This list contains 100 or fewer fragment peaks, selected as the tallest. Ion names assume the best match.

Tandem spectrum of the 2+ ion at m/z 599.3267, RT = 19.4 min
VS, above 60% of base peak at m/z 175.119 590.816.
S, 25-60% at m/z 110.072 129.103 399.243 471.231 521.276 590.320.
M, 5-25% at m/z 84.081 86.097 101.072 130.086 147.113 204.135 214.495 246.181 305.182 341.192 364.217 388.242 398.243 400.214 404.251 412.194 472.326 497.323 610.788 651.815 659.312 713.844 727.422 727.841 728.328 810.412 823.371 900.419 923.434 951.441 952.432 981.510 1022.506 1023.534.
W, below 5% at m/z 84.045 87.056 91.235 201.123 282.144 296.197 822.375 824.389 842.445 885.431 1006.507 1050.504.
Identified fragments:
y1	175.119
y3	388.242
y6	727.422
y6^2+	364.217
y7	842.445
b4	471.231
b6^2+	341.192
b7	810.412
b9	1023.534
b9-17	1006.507
precursor-18^2+	590.320
precursor-17^2+	590.816
imm(E-18)	84.045
imm(L/I)	86.097
imm(Q)	101.072
Potential peptides:
1. AQRDPLEGRR [probable, 95%]
Modifications: none
Formula: C48H84N20O16
Theoretical neutral mass: 1196.6374 Da
Mass error: +1.2 ppm
Bonds covered: 5 of 9
Source protein: Pleckstrin homology domain-containing family A member 7 (Plekha7, Q3UIL6)
Residues: 346-355

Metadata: The sample is from Mus musculus. Sample conditions: material: nuclear extract; extract: GFP-trap immunoprecipitate. The peptides result from digestion with trypsin. Measured on Q Exactive HF-X (HCD).